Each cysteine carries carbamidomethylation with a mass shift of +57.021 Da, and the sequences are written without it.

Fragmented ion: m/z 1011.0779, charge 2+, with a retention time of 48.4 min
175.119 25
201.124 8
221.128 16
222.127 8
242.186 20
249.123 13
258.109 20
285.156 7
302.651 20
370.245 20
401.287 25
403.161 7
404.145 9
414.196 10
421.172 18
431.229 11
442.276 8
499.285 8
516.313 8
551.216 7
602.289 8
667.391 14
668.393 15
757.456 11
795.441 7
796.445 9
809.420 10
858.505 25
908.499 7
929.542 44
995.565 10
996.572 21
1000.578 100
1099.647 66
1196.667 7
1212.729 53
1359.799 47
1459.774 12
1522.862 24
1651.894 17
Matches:
1) LKQEYFLVAATIQDIIR 0.50
2) LKQEYFLVAATLQDIIR 0.50
Mass alone cannot separate the I and L versions.
Precursor neutral mass: 2020.141 Da
Matched peaks under the best match: 175.119 (y1 +R), 401.287 (y3 +II), 516.313 (y4 +D), 757.456 (y6 +IQ), 858.505 (y7 +T), 929.542 (y8 +A), 1000.578 (y9 +A), 1099.647 (y10 +V), 1212.729 (y11 +L), 1359.799 (y12 +F), 1522.862 (y13 +Y), 1651.894 (y14 +E), 242.186 (b2 +LK), 370.245 (b3 +Q), 499.285 (b4 +E), 809.420 (b6 +YF), 258.109 (QE internal), 403.161 (QEY-H2O internal), 421.172 (QEY internal)

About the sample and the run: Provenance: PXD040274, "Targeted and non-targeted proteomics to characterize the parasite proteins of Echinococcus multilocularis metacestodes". Species: Echinococcus multilocularis. Experimental condition: material: metacestode vesicle tissue; method: nanoLC C18, Q Exactive, data-dependent label-free. Peptides were generated by digestion with trypsin. Peptides were fragmented with HCD.